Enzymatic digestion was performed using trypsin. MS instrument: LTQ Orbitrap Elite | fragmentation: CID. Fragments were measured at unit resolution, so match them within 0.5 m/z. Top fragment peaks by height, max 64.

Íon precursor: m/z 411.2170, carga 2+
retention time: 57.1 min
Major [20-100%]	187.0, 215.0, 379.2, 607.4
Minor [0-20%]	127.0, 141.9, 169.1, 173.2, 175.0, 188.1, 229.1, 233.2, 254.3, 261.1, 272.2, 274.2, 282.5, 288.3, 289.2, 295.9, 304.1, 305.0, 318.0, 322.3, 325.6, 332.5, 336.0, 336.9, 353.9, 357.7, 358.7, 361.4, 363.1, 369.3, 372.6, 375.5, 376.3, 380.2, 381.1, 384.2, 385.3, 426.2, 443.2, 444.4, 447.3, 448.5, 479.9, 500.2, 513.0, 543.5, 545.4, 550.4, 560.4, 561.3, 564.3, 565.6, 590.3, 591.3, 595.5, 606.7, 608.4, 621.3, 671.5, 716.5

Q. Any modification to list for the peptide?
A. Yes, the peptide bears carbamylation on K4.

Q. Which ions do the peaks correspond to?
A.
- 175.0: y1
- 187.0: a2
- 215.0: b2
- 304.1: y2-H2O or y5++
- 322.3: y2
- 379.2: y3
- 380.2: y3 iso1
- 426.2: b4-NH3
- 443.2: b4
- 500.2: b5
- 550.4: y4
- 590.3: y5-NH3
- 591.3: y5-NH3 iso1
- 607.4: y5
- 608.4: y5 iso1

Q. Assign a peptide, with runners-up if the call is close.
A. DVGK[+43.0058]GFR
Probability: 0.90

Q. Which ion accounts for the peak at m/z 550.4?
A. The m/z 550.4 peak is y4, meaning the last 4 residues (KGFR), charge 1+.

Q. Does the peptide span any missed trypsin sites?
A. It has none.